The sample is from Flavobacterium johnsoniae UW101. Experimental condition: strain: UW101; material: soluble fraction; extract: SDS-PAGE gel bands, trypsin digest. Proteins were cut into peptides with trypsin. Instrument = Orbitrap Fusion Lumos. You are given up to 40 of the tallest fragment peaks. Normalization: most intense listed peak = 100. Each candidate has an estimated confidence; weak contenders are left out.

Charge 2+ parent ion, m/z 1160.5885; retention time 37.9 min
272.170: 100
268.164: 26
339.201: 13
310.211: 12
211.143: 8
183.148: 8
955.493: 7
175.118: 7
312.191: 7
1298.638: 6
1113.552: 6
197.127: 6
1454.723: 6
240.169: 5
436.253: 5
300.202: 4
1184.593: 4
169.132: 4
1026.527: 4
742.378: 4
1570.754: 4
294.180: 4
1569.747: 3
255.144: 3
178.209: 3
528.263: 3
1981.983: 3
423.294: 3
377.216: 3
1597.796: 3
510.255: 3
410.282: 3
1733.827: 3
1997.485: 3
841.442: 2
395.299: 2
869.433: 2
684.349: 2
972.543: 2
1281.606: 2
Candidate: (+26.02)-AGIAPLTTDGVNASAGGVQINDPR
Assignment confidence: high, 90%
Calculated mass: 2319.1819 Da | Precursor error: -8.4 ppm | Cleavages seen: 14 of 23 | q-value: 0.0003 | Protein: RagB/SusD domain protein (Fjoh_4815, A5FAF6) | Protein's organism: Flavobacterium johnsoniae | Precursor neutral mass: 2319.162 Da
Assigned peaks: y1+ = 175.118; y2+ = 272.170; y6+ = 742.378; y7+ = 841.442; y9+ = 955.493; y10+ = 1026.527; y11+ = 1113.552; y12+ = 1184.593; y13+ = 1298.638; y15+ = 1454.723; y16+ = 1569.747; y20+ = 1981.983; b3+ = 268.164; b4+ = 339.201; b5+ = 436.253; y2-NH3+ = 255.144; y13-NH3+ = 1281.606; a3+ = 240.169; int PL-CO = 183.148; int PL = 211.143; int PLT-H2O = 294.180; int PLT = 312.191; int PLTTD = 528.263; y16+ M+1 = 1570.754